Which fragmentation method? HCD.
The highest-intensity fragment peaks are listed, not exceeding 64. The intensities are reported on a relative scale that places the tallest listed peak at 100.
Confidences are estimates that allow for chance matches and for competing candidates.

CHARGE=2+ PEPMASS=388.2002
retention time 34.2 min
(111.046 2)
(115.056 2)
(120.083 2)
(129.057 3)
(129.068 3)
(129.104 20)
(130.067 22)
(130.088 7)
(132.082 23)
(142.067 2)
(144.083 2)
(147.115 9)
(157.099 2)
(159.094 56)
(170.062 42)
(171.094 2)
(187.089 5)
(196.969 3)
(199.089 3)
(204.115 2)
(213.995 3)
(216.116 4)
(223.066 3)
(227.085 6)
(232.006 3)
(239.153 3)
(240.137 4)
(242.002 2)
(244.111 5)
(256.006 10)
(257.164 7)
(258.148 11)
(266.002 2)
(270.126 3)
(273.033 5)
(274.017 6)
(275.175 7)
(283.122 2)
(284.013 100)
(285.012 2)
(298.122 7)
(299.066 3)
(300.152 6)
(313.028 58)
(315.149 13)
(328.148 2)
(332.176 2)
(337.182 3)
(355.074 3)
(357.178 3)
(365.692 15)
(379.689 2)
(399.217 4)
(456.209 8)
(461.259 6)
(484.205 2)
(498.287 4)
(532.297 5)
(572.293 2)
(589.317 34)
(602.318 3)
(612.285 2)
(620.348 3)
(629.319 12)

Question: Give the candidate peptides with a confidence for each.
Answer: WGAWQK (confidence 0.99)

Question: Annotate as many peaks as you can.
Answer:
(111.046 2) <n/a>
(115.056 2) <n/a>
(120.083 2) <n/a>
(129.057 3) <n/a>
(129.068 3) <n/a>
(129.104 20) <y(1)-H2O>
(130.067 22) <n/a>
(130.088 7) <y(1)-NH3>
(132.082 23) <n/a>
(142.067 2) <n/a>
(144.083 2) <n/a>
(147.115 9) <y(1)>
(157.099 2) <n/a>
(159.094 56) <imm. W>
(170.062 42) <n/a>
(171.094 2) <n/a>
(187.089 5) <n/a>
(196.969 3) <n/a>
(199.089 3) <n/a>
(204.115 2) <n/a>
(213.995 3) <n/a>
(216.116 4) <a(2)>
(223.066 3) <n/a>
(227.085 6) <n/a>
(232.006 3) <n/a>
(239.153 3) <n/a>
(240.137 4) <n/a>
(242.002 2) <n/a>
(244.111 5) <b(2)>
(256.006 10) <n/a>
(257.164 7) <y(2)-H2O>
(258.148 11) <y(2)-NH3>
(266.002 2) <n/a>
(270.126 3) <n/a>
(273.033 5) <n/a>
(274.017 6) <n/a>
(275.175 7) <y(2)>
(283.122 2) <n/a>
(284.013 100) <n/a>
(285.012 2) <n/a>
(298.122 7) <n/a>
(299.066 3) <n/a>
(300.152 6) <n/a>
(313.028 58) <n/a>
(315.149 13) <b(3)>
(328.148 2) <n/a>
(332.176 2) <n/a>
(337.182 3) <n/a>
(355.074 3) <n/a>
(357.178 3) <n/a>
(365.692 15) <n/a>
(379.689 2) <precursor-NH3(2+)>
(399.217 4) <n/a>
(456.209 8) <n/a>
(461.259 6) <y(3)>
(484.205 2) <n/a>
(498.287 4) <n/a>
(532.297 5) <y(4)>
(572.293 2) <y(5)-NH3>
(589.317 34) <y(5)>
(602.318 3) <n/a>
(612.285 2) <n/a>
(620.348 3) <n/a>
(629.319 12) <n/a>